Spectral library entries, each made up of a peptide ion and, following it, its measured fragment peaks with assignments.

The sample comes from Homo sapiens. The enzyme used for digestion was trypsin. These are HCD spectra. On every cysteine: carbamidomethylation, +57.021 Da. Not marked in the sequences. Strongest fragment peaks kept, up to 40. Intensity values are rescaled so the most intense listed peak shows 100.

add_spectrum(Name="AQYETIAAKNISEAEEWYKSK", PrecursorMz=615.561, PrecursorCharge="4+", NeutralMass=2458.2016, productMz=[102.055, 120.081, 129.102, 136.076, 159.092, 166.050, 177.102, 183.076, 187.144, 200.103, 200.139, 205.097, 215.139, 234.145, 247.108, 265.118, 293.113, 362.239, 376.150, 394.161, 525.303, 628.797, 656.673, 711.382, 742.358, 754.041, 840.425, 841.922, 842.425, 877.443, 933.984, 934.486, 969.470, 984.507, 985.007, 1040.510, 1049.528, 1169.553, 1256.577, 1483.701], RelativeIntensity=[22, 30, 57, 72, 25, 28, 34, 70, 25, 100, 18, 11, 12, 25, 14, 56, 52, 24, 19, 22, 30, 12, 12, 40, 12, 14, 29, 15, 23, 44, 16, 22, 23, 30, 42, 33, 13, 14, 34, 14], assignment=["immonium E", "", "y1-H2O", "immonium Y", "immonium W", "", "", "b2-NH3", "int TI-CO", "b2", "int AK", "", "int TI", "y2", "", "int YE-CO", "int YE", "y3", "int YET-H2O", "int YET", "y4", "y10(2+)", "y17(3+)", "y5", "y12(2+)", "y19(3+)", "y6", "y14(2+)", "y14(2+)+i", "y15(2+)", "y16(2+)", "y16(2+)+i", "y7", "y17(2+)", "y17(2+)+i", "y8", "", "y9", "y10", "y12"])
Reliability: confident, 99%

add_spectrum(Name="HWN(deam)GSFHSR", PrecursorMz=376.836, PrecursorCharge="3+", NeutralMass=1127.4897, productMz=[110.072, 120.081, 129.102, 136.076, 147.113, 149.024, 159.092, 175.119, 200.109, 232.061, 262.151, 273.642, 284.010, 288.007, 289.004, 290.005, 296.150, 319.053, 324.146, 328.191, 345.669, 352.901, 358.068, 360.067, 370.833, 394.177, 399.210, 403.185, 478.705, 487.214, 487.711, 496.723, 546.279, 565.221, 583.224, 623.342, 690.331, 730.292, 804.370, 805.361], RelativeIntensity=[100, 44, 15, 11, 7, 16, 29, 16, 28, 6, 47, 7, 5, 7, 5, 6, 15, 8, 17, 5, 9, 7, 13, 21, 7, 6, 50, 11, 5, 8, 25, 5, 17, 11, 12, 5, 11, 5, 6, 16], assignment=["immonium H", "immonium F", "", "", "", "", "immonium W", "y1", "y3(2+)", "", "y2", "y4(2+)", "", "", "", "", "a2", "", "b2", "", "y6(2+)", "", "", "", "p-H2O(3+)", "y7-H2O(2+)", "y3", "y7(2+)", "", "y8-H2O(2+)", "y8-NH3(2+)", "", "y4", "b5-H2O", "b5", "", "y6", "b6", "", "y7"])
Reliability: confident, 98%

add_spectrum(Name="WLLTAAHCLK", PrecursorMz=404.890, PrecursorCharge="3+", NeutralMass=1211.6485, productMz=[110.072, 120.081, 129.102, 130.065, 130.087, 132.081, 144.081, 145.097, 147.113, 159.092, 170.060, 173.092, 187.087, 187.144, 197.129, 199.181, 200.144, 227.175, 246.126, 255.149, 268.166, 272.176, 279.147, 283.145, 298.097, 303.900, 314.666, 350.185, 400.708, 420.228, 457.250, 462.245, 541.220, 553.256, 557.287, 628.324, 654.302, 699.360, 800.409, 913.491], RelativeIntensity=[14, 13, 14, 17, 16, 34, 7, 9, 14, 70, 100, 8, 11, 13, 9, 28, 12, 11, 8, 25, 6, 22, 8, 8, 8, 8, 11, 8, 22, 32, 15, 6, 7, 6, 33, 26, 10, 35, 52, 8], assignment=["immonium H", "", "y1-H2O", "", "y1-NH3", "", "", "int TA-CO", "y1", "immonium W", "", "int TA", "", "", "", "int LL-CO", "", "int LL", "", "", "", "a2", "y4(2+)", "", "int HC", "", "y5(2+)", "y6(2+)", "y7(2+)", "y3", "y8(2+)", "", "", "", "y4", "y5", "", "y6", "y7", "y8"])
Reliability: confident, 99%